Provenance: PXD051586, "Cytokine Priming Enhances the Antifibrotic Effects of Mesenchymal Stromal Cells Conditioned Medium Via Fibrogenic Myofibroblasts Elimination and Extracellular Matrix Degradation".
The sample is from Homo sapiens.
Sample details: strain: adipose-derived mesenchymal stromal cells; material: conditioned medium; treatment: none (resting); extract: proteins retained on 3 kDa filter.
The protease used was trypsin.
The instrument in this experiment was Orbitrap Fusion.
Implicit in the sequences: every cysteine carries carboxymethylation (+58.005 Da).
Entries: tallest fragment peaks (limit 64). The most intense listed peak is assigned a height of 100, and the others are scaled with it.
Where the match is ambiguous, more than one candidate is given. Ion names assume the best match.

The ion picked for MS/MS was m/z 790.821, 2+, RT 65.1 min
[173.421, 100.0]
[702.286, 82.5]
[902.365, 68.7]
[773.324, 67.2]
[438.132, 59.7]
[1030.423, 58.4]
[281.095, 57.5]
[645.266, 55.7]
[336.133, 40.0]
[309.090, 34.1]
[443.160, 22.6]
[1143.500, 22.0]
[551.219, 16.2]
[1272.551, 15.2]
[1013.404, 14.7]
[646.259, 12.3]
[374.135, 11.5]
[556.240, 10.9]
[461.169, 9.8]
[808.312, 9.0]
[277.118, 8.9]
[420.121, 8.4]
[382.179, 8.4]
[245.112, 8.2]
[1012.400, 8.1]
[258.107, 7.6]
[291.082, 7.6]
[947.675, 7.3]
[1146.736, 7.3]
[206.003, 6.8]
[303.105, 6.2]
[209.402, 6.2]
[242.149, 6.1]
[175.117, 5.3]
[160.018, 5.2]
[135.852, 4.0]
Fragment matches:
175.117,y1
242.149,LQ internal
258.107,QE internal
277.118,FE internal
281.095,a2
291.082,b2-H2O
309.090,b2
336.133,y2
420.121,b3-H2O
438.132,b3
551.219,b4
645.266,y5
702.286,y6
773.324,y7
808.312,b6
902.365,y8
1013.404,y9-NH3
1030.423,y9
1143.500,y10
1272.551,y11
Top candidate: CFELQEAGPPDCR (prob. 99%)
Modified residues: only the fixed ones
Formula: C65H97N17O25S2
Share of listed intensity explained: 73%
Cleavages seen: 9 of 12
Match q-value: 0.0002
Protein match: Autotaxin (ENPP2, Q13822)
Protein positions: 63-75
Stretches of unproven order: C1-F2, P9-D11